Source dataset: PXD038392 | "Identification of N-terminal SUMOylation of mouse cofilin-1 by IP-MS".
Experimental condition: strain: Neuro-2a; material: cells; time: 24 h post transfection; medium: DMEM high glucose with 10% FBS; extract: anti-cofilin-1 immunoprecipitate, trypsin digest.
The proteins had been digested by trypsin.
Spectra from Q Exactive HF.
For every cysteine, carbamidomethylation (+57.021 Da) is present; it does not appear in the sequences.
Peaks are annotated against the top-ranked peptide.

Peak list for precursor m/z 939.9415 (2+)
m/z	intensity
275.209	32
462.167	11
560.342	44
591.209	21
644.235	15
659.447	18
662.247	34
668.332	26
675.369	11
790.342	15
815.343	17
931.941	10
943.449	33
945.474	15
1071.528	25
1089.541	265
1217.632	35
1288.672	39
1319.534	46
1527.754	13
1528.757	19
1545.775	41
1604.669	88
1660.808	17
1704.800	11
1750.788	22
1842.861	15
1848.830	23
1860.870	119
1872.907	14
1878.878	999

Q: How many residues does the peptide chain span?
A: Length: 17 residues.

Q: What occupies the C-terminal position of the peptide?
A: K = lysine.

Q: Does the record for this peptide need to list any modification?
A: No, nothing to report.

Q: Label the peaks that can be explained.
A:
* 275.209 = y2
* 462.167 = b4
* 560.342 = y5
* 591.209 = b5
* 644.235 = b6-H2O
* 662.247 = b6
* 675.369 = y6
* 790.342 = b7
* 1071.528 = y10-H2O
* 1089.541 = y10
* 1217.632 = y11
* 1288.672 = y12
* 1319.534 = b12
* 1527.754 = y14-H2O
* 1528.757 = y14-NH3
* 1545.775 = y14
* 1604.669 = b15
* 1660.808 = y15
* 1878.878 = prec

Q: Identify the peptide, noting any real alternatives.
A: MSDQEAKPSTEDLGDKK
P(correct): 99%
Other possibilities: none found

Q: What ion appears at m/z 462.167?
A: You are looking at b4 at m/z 462.167, which corresponds to the first 4 residues (MSDQ), charge 1+.